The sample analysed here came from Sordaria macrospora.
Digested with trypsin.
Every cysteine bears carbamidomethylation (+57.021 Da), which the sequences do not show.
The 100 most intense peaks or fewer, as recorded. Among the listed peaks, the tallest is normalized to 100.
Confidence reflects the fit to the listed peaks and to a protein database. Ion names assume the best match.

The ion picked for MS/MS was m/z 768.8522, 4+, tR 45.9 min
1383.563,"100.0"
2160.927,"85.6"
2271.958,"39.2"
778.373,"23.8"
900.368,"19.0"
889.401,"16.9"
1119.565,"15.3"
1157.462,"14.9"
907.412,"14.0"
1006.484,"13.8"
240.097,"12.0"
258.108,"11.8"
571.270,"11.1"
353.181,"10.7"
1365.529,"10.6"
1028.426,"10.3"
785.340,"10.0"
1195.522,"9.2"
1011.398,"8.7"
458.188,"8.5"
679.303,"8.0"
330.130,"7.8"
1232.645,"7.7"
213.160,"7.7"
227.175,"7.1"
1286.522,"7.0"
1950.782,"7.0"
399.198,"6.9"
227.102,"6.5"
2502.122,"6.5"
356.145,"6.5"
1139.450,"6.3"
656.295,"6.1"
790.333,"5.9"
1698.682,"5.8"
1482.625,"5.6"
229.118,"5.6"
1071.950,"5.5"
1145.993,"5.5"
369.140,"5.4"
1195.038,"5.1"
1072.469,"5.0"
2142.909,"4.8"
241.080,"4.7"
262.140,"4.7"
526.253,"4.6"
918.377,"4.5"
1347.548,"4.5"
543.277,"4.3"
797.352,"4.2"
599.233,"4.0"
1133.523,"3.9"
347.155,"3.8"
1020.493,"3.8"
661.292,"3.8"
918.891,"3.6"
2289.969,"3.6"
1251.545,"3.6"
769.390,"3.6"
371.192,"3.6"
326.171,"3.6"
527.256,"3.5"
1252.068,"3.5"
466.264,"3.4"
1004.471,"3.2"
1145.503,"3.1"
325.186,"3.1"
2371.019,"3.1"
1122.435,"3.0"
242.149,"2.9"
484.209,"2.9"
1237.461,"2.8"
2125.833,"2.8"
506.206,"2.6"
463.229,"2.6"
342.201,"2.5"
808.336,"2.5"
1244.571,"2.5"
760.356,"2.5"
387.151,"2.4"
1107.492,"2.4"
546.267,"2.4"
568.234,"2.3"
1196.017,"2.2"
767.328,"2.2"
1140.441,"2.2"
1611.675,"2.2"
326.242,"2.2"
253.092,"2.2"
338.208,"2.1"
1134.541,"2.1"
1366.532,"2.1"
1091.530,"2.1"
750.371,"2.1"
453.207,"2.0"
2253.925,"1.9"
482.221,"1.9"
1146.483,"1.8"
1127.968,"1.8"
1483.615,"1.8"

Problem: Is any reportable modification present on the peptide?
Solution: No.

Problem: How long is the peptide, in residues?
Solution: Its length is 26 residues.

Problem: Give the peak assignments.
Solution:
213.160	internal LV
227.102	internal EP
227.175	internal LL
229.118	internal VE
240.097	internal EQ-H2O
242.149	internal QL
253.092	internal DH
258.108	internal EQ
262.140	y(2)
326.171	internal VEP
326.242	internal LLV
330.130	b(3)
342.201	internal LVE
353.181	internal EQL-H2O
356.145	internal PEE
369.140	internal EEQ-H2O
371.192	internal EQL
387.151	internal EEQ
399.198	y(3)
453.207	internal IDHS
458.188	b(4)
463.229	internal PIDH
506.206	y(8)-NH3^2+
543.277	a(5)
571.270	b(5)
599.233	internal PEEQD
656.295	y(5)
679.303	internal PIDHSE
785.340	y(6)
900.368	y(7)
918.377	y(15)^2+
1011.398	y(8)-NH3
1028.426	y(8)
1071.950	y(18)-H2O^2+
1139.450	y(9)-H2O
1157.462	y(9)
1286.522	y(10)
1383.563	y(11)
1482.625	y(12)
1483.615	y(12) iso1
1611.675	y(13)
1950.782	y(16)
2142.909	y(18)-H2O
2160.927	y(18)
2271.958	y(19)-H2O
2289.969	y(19)
2371.019	y(20)-H2O
2502.122	y(21)

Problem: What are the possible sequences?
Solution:
  AEEQLLVEPIDHSEVPEEQDEEQHDK (99%)

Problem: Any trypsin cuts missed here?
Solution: None were missed.

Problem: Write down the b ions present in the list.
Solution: b3, b4 and b5.

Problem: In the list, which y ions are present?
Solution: y2, y3, y5, y6, y7, y8, y9, y10, y11, y12, y13, y15, y16, y18, y19 and y21.